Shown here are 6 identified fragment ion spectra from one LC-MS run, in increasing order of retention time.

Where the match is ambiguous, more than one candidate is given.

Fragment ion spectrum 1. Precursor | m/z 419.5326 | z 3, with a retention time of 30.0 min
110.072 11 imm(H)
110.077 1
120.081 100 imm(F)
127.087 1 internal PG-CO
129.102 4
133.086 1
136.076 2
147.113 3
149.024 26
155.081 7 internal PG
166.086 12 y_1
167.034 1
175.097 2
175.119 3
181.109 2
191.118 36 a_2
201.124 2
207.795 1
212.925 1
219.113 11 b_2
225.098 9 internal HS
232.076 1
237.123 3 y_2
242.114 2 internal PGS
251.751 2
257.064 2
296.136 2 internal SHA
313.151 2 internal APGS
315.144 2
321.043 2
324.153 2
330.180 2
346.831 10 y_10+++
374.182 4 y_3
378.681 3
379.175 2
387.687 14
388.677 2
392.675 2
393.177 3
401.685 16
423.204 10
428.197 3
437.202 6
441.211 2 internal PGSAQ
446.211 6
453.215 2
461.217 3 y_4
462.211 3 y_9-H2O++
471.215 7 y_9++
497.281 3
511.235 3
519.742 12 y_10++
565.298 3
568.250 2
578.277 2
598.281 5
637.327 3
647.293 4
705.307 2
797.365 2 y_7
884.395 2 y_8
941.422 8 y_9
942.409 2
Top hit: FAPGSAQHSHAF (confident, 99%)
Precursor error: +2.0 ppm
Intensity explained: 61%
Neutral mass: 1255.576 Da

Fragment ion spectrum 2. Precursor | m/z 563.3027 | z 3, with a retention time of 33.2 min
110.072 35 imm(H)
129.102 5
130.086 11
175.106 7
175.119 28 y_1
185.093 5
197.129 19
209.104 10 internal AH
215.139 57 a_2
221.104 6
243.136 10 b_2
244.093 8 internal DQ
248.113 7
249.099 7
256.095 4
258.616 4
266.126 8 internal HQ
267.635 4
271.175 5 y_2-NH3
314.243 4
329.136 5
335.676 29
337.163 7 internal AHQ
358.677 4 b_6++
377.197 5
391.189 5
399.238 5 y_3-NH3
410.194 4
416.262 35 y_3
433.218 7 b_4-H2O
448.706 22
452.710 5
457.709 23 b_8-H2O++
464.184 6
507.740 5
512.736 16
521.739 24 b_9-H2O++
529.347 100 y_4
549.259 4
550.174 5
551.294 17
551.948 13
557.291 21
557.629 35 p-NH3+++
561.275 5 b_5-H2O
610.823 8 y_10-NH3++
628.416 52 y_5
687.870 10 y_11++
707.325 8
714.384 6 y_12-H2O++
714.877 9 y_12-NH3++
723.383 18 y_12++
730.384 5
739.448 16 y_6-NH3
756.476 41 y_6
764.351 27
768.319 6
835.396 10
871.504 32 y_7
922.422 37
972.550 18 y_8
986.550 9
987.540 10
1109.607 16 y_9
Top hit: Q[+0.9840]LAHQHTDQVIQLR (confident, 99%)
Precursor error: +3.6 ppm
Intensity explained: 64%
Neutral mass: 1686.886 Da

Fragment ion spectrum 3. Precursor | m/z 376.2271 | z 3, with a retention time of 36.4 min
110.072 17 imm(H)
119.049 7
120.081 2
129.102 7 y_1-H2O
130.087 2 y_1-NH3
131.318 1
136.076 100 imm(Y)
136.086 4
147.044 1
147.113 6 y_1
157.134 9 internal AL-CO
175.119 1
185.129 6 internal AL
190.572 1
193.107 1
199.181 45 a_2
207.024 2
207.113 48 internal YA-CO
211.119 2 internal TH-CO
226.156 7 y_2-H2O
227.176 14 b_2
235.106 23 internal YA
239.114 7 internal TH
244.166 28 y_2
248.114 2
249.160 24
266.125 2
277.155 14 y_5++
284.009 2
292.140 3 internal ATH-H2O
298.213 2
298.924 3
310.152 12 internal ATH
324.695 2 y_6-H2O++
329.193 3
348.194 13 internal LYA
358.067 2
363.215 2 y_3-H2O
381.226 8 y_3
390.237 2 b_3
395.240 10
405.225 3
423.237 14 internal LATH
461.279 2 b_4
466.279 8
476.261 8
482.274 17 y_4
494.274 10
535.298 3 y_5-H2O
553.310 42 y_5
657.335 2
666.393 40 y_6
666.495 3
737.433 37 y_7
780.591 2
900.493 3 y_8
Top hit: ILYALATHPK (confident, 99%)
Precursor error: +4.3 ppm
Intensity explained: 83%
Neutral mass: 1125.659 Da

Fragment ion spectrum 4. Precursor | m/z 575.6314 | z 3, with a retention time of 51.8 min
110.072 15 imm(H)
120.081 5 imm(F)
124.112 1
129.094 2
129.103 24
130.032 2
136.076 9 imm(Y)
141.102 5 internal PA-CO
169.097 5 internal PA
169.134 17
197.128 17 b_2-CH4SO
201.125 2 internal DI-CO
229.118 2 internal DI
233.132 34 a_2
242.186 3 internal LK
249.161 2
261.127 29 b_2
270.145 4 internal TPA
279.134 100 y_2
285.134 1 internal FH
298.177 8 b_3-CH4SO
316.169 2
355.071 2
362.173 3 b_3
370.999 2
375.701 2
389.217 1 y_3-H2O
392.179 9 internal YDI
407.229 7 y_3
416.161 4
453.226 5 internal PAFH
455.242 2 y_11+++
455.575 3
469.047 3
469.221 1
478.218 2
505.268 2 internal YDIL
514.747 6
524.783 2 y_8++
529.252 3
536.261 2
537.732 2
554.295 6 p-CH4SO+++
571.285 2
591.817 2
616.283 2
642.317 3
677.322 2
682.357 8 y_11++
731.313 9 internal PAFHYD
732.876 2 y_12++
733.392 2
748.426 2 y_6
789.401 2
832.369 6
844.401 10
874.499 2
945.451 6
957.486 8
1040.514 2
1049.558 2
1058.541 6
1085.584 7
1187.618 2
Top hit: M[+15.9949]LTPAFHYDILKPY (fairly confident, 90%)
Precursor error: +4.6 ppm
Intensity explained: 67%
Neutral mass: 1723.872 Da

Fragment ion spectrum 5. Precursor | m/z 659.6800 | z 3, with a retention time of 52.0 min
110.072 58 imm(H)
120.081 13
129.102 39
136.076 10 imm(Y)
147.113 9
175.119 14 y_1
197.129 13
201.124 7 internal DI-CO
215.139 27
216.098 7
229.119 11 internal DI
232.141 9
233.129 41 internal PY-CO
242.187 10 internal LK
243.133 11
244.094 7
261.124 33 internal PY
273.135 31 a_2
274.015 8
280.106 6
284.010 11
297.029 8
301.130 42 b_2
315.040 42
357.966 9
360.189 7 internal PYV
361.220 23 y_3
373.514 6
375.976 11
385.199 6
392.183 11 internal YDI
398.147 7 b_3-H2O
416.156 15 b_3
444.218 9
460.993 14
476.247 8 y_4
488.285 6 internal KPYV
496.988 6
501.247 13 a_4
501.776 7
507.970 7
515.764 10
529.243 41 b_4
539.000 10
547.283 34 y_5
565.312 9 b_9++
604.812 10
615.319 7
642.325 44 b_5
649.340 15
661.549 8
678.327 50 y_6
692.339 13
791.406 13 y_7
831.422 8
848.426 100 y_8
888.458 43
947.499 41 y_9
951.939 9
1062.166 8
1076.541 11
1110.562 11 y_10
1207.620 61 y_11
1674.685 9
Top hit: HYDILKPYVGLMADSVR (confident, 99%)
Precursor error: -0.4 ppm
Intensity explained: 63%
Neutral mass: 1976.018 Da

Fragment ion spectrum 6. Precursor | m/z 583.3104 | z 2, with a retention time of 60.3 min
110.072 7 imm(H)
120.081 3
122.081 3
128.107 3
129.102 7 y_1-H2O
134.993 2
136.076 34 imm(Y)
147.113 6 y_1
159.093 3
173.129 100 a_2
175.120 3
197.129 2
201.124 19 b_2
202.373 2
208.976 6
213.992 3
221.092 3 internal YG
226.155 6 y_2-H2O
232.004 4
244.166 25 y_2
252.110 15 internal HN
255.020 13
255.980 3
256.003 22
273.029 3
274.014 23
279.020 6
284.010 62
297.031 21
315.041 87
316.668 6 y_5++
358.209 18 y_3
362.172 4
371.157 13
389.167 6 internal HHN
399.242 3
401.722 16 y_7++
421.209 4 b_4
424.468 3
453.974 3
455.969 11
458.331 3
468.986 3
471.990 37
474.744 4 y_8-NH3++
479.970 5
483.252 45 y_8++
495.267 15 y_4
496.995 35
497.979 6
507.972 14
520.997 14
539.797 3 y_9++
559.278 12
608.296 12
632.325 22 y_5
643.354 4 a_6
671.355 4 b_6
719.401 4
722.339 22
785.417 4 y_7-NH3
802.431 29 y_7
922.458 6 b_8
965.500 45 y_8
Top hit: SIYGLHHNPK (confident, 99%)
Precursor error: +1.9 ppm
Intensity explained: 48%
Neutral mass: 1164.606 Da

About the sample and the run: The sample was obtained from Homo sapiens. MS2 fragmentation method: HCD.